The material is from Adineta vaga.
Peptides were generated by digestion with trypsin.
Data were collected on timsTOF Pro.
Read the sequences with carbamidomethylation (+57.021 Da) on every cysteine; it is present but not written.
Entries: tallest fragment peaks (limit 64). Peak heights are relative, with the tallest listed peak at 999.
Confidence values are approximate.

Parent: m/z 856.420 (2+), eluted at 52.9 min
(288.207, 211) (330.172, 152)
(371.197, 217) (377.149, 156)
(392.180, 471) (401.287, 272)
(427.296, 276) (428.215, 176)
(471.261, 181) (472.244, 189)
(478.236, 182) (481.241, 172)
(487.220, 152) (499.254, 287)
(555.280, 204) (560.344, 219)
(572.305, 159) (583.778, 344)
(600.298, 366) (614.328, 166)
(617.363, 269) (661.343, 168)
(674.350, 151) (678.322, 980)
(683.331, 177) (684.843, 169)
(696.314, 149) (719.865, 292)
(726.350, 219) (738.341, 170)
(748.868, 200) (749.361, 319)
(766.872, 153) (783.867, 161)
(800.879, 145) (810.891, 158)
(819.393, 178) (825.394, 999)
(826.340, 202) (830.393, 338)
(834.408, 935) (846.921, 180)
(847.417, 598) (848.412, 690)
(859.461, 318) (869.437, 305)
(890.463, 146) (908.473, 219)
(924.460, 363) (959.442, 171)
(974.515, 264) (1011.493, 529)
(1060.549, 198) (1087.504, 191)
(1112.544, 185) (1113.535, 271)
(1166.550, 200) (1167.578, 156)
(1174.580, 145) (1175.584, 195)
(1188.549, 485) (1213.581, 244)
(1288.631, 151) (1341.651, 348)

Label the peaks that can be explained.
y5 at 678.322 | y6 +F at 825.394 | y7 +V at 924.460 | y8 +S at 1011.493 | y9 +T at 1112.544 | y10 +T at 1213.581 | y12 +GA at 1341.651 | b4 at 371.197 | b5 +G at 428.215 | b6 +A at 499.254 | b7 +T at 600.298 | y14-NH3++ at 783.867 | y15-NH3++ at 819.393 | b6-H2O at 481.241 | b8-H2O at 683.331 | b10-H2O at 869.437 | a6 at 471.261 | a7 at 572.305 | p-H2O++ at 847.417

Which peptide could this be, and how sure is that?
GAEIGATTSVFPYNER (99%)

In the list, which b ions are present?
b4, b5, b6 and b7.

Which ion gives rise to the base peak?
The identity of the m/z 825.394 peak is y6: the last 6 residues (FPYNER), charge 1+.

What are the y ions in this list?
y5, y6, y7, y8, y9, y10 and y12.